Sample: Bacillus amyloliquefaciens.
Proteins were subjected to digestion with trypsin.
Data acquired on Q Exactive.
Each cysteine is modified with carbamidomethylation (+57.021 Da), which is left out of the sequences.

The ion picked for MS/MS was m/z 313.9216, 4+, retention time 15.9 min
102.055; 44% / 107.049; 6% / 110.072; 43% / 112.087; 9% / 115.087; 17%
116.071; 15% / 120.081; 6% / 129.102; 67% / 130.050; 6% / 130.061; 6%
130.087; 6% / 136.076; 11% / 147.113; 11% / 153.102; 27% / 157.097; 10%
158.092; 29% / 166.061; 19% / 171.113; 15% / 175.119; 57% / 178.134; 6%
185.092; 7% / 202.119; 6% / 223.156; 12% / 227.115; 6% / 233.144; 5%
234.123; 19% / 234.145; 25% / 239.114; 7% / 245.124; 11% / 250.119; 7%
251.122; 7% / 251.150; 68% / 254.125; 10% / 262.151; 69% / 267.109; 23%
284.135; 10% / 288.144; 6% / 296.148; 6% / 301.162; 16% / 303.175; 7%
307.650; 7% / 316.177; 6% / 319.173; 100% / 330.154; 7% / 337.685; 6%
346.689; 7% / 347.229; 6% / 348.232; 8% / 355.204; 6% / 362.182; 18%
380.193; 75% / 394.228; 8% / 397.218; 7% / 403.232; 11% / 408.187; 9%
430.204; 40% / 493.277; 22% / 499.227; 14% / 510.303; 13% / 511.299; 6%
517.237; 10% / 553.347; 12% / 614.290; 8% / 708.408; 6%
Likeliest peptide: LHELKPSEGSR - almost certain
Error: +0.1 ppm
Share of listed intensity explained: 61%
Backbone bonds with an ion: 7 of 10
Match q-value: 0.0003
Organism: Bacillus amyloliquefaciens
Neutral mass: 1251.657 Da
Residues the ladder does not order: L1-H2, K5-S7
Explained peaks:
ion	m/z
y3	319.17
b3	380.19
y2	262.15
b2	251.15
y1	175.12
E immonium	102.06
H immonium	110.07
y4-H2O	430.20
y1-NH3	158.09
int. HE	267.11
b4	493.28
b3-H2O	362.18
y3-H2O	301.16
a2	223.16
y2-NH3	245.12
b7++	403.23
int. PS-CO	157.10
y5-H2O	517.24
R-NH3 immonium	112.09
b7-H2O++	394.23
y6-H2O	614.29
int. PS	185.09
y6-H2O++	307.65
int. HE-CO	239.11